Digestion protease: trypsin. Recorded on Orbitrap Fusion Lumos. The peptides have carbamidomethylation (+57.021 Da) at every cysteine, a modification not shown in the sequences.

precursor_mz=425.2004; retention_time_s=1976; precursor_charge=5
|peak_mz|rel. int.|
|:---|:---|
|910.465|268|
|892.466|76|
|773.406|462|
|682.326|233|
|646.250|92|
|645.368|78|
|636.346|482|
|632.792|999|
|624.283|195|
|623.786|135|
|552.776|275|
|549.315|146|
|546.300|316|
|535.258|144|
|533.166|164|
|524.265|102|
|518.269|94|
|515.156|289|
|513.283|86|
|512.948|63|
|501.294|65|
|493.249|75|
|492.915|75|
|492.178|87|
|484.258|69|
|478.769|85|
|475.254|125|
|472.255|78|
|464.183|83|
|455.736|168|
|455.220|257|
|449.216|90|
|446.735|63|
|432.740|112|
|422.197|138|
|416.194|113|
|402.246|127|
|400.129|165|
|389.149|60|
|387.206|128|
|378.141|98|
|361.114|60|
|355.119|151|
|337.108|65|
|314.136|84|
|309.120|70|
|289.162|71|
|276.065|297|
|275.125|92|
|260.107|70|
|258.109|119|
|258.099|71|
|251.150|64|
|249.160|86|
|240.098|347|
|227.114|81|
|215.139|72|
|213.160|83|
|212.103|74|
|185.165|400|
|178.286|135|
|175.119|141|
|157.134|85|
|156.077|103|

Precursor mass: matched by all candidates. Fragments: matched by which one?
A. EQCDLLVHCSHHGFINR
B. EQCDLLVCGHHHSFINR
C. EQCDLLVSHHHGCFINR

Answer B: EQCDLLVCGHHHSFINR. How many b and y ions does each candidate match? 12 for A, 19 for B and 12 for C.

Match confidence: high, 99%
Ions assigned: 175.119 = y1 | 185.165 = int. LV-CO | 213.160 = int. LV | 240.098 = b2-H2O | 258.109 = b2 | 260.107 = int. VC | 275.125 = int. HH | 276.065 = int. CD | 289.162 = y2 | 355.119 = int. CGH | 387.206 = y6^2 | 389.149 = int. CDL | 400.129 = b3-H2O | 402.246 = y3 | 422.197 = y10^3 | 446.735 = y7-H2O^2 | 455.220 = y11^3 | 455.736 = y7^2 | 492.178 = int. CGHH | 492.915 = y12^3 | 493.249 = y12^3 M+1 | 515.156 = b4-H2O | 524.265 = y8^2 | 533.166 = b4 | 549.315 = y4 | 552.776 = y9^2 | 623.786 = y10-H2O^2 | 624.283 = y10-NH3^2 | 632.792 = y10^2 | 636.346 = y5 | 646.250 = b5 | 682.326 = y11^2 | 773.406 = y6 | 910.465 = y7